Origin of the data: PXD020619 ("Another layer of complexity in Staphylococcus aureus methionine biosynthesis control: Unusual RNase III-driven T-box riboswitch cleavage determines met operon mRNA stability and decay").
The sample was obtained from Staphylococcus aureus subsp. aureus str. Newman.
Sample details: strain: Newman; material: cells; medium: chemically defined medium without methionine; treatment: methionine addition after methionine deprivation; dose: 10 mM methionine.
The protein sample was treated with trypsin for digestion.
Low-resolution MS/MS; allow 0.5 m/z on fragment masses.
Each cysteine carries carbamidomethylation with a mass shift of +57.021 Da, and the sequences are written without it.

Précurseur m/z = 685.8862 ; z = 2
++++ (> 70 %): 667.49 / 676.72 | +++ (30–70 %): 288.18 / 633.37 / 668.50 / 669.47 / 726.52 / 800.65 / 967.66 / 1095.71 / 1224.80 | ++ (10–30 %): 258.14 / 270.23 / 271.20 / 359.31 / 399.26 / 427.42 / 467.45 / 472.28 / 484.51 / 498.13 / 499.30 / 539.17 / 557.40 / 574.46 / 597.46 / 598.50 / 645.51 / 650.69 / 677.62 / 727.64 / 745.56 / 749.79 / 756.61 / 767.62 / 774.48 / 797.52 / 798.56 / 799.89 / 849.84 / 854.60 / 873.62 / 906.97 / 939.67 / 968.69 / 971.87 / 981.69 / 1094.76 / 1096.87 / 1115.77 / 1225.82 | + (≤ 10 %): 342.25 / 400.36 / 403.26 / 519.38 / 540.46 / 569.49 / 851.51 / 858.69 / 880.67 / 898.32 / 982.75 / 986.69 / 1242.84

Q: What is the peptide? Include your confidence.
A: VREIVEAGLQEK
ID confidence: 99%

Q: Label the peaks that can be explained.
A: 676.72 parent-H2O²⁺; 967.66 b9; 1095.71 b10; 726.52 b6; 1224.80 b11; 645.51 y6; 854.60 b8; 797.52 b7; 597.46 b5; 968.69 b9 isotope; 774.48 y7; 873.62 y8; 1225.82 b11 isotope; 574.46 y5; 939.67 a9; 557.40 y5-NH3; 1096.87 b10 isotope; 727.64 b6 isotope; 798.56 b7 isotope; 1115.77 y10; 569.49 a5; 986.69 y9

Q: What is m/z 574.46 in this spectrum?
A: The peak at m/z 574.46 is assigned to y5, which represents the last 5 residues (GLQEK), charge 1+.

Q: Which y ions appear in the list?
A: y5, y6, y7, y8, y9 and y10.